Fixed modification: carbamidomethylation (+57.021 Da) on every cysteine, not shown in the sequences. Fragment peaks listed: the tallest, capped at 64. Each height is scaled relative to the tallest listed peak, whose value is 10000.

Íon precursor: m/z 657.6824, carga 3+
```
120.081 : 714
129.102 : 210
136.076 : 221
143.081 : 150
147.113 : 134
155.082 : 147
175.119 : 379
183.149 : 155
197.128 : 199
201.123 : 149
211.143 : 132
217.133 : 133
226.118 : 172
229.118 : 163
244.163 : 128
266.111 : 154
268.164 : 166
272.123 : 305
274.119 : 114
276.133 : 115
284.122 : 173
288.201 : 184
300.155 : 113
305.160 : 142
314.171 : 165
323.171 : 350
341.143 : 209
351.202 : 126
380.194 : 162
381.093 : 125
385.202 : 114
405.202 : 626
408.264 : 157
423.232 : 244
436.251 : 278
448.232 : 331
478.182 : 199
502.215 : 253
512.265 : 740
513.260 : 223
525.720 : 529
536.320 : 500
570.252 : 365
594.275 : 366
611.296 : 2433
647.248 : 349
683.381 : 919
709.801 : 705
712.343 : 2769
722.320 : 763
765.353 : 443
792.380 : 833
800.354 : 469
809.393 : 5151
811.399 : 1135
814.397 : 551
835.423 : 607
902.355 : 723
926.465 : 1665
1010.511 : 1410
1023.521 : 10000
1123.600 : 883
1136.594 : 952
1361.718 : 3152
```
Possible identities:
* AAELAGPPQLPNEFLTFR | secure, 99%
PTMs: none | Formula: C91H139N23O26 | Calculated mass: 1970.0262 Da | Precursor error: -0.4 ppm | Share of listed intensity explained: 48% | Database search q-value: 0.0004 | Neutral mass: 1970.025 Da | Stretches of unproven order: A5-G6, P8-Q9, N12-E13, T16-F17
Interpreted peaks:
F immonium 120.081
b2+ 143.081
int(GP) 155.082
y1+ 175.119
int(LP-CO) 183.149
int(LP) 211.143
int(PQ) 226.118
b3+ 272.123
y2-NH3+ 305.160
int(AEL) 314.171
int(PPQ) 323.171
int(PNE) 341.143
int(GPPQ) 380.194
b4+ 385.202
y3+ 423.232
int(PPQL) 436.251
y8++ 512.265
b6+ 513.260
y4+ 536.320
y5+ 683.381
b9+ 835.423
y7+ 926.465
y8+ 1023.521
y9+ 1136.594
y11+ 1361.718

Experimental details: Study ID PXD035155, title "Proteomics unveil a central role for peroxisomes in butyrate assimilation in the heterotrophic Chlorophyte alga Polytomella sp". Species of origin: Polytomella sp. SAG 198.80. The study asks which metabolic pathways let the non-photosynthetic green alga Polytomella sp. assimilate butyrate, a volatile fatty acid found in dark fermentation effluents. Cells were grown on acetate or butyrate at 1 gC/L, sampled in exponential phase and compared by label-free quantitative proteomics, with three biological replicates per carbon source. Recorded for this sample: strain: SAG 198.80; material: cells; medium: HAP medium with acetate (1 gC/L); time: exponential growth phase. Proteins were subjected to digestion with trypsin. The data come from Q Exactive HF.